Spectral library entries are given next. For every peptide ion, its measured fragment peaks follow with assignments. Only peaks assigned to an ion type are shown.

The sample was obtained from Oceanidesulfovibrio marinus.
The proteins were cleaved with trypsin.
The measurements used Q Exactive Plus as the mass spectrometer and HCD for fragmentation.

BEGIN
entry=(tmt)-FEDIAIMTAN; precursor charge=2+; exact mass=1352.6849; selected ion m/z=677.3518
102.0546(15) [immonium E]
104.0532(234) [immonium M]
133.0608(382) [y1]
145.0971(66) [internal-TA-CO]
155.0815(13) [internal-TA-H2O]
157.1334(11) [internal-IA-CO]
173.0921(117) [internal-TA]
185.1286(16) [internal-IA]
187.0713(111) [y2-NH3]
204.0977(216) [y2]
215.0847(222) [internal-MT-H2O]
217.1365(14) [internal-IM-CO]
230.1699(16) [intact tag]
233.0956(62) [internal-MT]
245.1318(23) [internal-IM]
286.1219(68) [internal-MTA-H2O]
288.1185(20) [y3-NH3]
304.1323(19) [internal-MTA]
305.1452(61) [y3]
328.1687(158) [internal-IMT-H2O]
346.1798(17) [internal-IMT]
377.2383(23) [b1]
418.1755(11) [y4-H2O]
419.1577(11) [y4-NH3]
436.1855(14) [y4]
506.2808(22) [b2]
621.3080(234) [b3]
733.3933(22) [y7]
734.3918(294) [b4]
777.4296(38) [a5]
805.4293(999) [b5]
890.5209(30) [a6]
918.5140(459) [b6]
1049.5532(70) [b7]
1132.5905(32) [b8-H2O]
1150.6038(12) [b8]
END
Confidence: 0.99

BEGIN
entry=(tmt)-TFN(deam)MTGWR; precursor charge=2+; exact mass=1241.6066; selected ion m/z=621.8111
104.0531(73) [immonium M]
112.0871(99) [immonium R-NH3]
120.0808(333) [immonium F]
158.0921(315) [y1-NH3]
159.0914(727) [immonium W]
175.1187(999) [y1]
216.1129(90) [internal-GW-CO]
230.1698(994) [intact tag]
244.1076(152) [internal-GW]
303.2219(99) [a1]
331.2172(210) [b1]
344.1707(186) [y2-NH3]
401.1920(121) [y3-NH3]
478.2851(72) [b2]
502.2393(76) [y4-NH3]
593.3123(984) [b3]
612.8043(298) [precursor-H2O 2+]
650.3066(943) [y5]
724.3508(148) [b4]
825.3996(168) [b5]
882.4224(433) [b6]
912.4005(166) [y7]
1040.5099(81) [a7]
1068.4902(110) [b7]
END
Confidence: 0.99

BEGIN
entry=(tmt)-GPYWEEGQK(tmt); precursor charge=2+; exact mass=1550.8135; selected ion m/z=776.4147
230.1697(999) [intact tag]
233.1277(36) [internal-PY-CO]
259.1961(104) [a1]
261.1226(34) [internal-PY]
287.1908(454) [b1]
376.2746(374) [y1]
384.2433(32) [b2]
504.3317(82) [y2]
519.3121(120) [a3]
547.3065(205) [b3]
561.3542(451) [y3]
633.3223(64) [y8 2+]
672.3868(22) [y4-H2O]
690.3965(354) [y4]
705.3914(116) [a4]
733.3865(162) [b4]
767.4106(164) [precursor-H2O 2+]
767.9053(180) [precursor-NH3 2+]
801.4331(24) [y5-H2O]
819.4390(241) [y5]
834.4347(35) [a5]
862.4277(215) [b5]
963.4733(54) [a6]
991.4707(217) [b6]
1005.5184(193) [y6]
1048.4933(58) [b7]
1148.5566(34) [a8]
1168.5828(31) [y7]
1176.5480(116) [b8]
1265.6348(177) [y8]
END
Confidence: 0.99

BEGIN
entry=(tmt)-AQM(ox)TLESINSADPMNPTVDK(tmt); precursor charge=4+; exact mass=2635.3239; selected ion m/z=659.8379
230.1698(386) [intact tag]
343.1425(148) [internal-PMN]
376.2748(480) [y1]
388.1453(49) [internal-NSAD]
394.7383(124) [y5 2+]
491.3018(262) [y2]
590.3676(131) [y3]
623.3304(999) [y9 2+]
677.3465(138) [b4]
691.4169(62) [y4]
770.4597(54) [y5-H2O]
788.4710(234) [y5]
790.4210(54) [b5]
919.4703(69) [b6]
988.4953(69) [b7-H2O]
1006.4955(74) [b7]
END
Confidence: 0.99

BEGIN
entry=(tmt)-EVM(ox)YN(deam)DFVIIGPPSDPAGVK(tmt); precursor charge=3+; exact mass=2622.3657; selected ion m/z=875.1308
120.0809(326) [immonium F]
136.0754(39) [immonium Y]
155.0813(140) [internal-GP]
199.1803(47) [internal-II-CO]
227.1744(21) [internal-II]
230.1701(52) [intact tag]
231.0602(21) [internal-N(deam)D]
282.1443(26) [internal-PPS]
284.1963(43) [internal-IIG]
300.1185(42) [internal-PSD]
350.7308(64) [y5 2+]
359.2122(34) [b1]
376.2752(195) [y1]
394.1240(27) [internal-YN(deam)D]
397.1713(261) [internal-PPSD]
458.2806(49) [b2]
475.3442(36) [y2]
500.2867(75) [y8 2+]
532.3647(140) [y3]
548.8133(999) [y9 2+]
577.3239(168) [y10 2+]
603.4017(36) [y4]
605.3157(125) [b3]
700.4549(835) [y5]
768.3795(75) [b4]
815.4839(49) [y6]
819.4087(35) [b5-CH4SO]
883.4064(60) [b5]
902.5159(39) [y7]
934.4341(38) [b6-CH4SO]
998.4336(229) [b6]
999.5709(139) [y8]
1096.6194(277) [y9]
1145.5022(177) [b7]
1153.6417(209) [y10]
1180.5675(47) [b8-CH4SO]
1216.5791(26) [a8]
1244.5710(223) [b8]
1266.7256(50) [y11]
1293.6548(46) [b9-CH4SO]
1357.6558(115) [b9]
1406.7397(34) [b10-CH4SO]
1463.7606(33) [b11-CH4SO]
1470.7363(53) [b10]
1527.7571(63) [b11]
END
Confidence: 0.99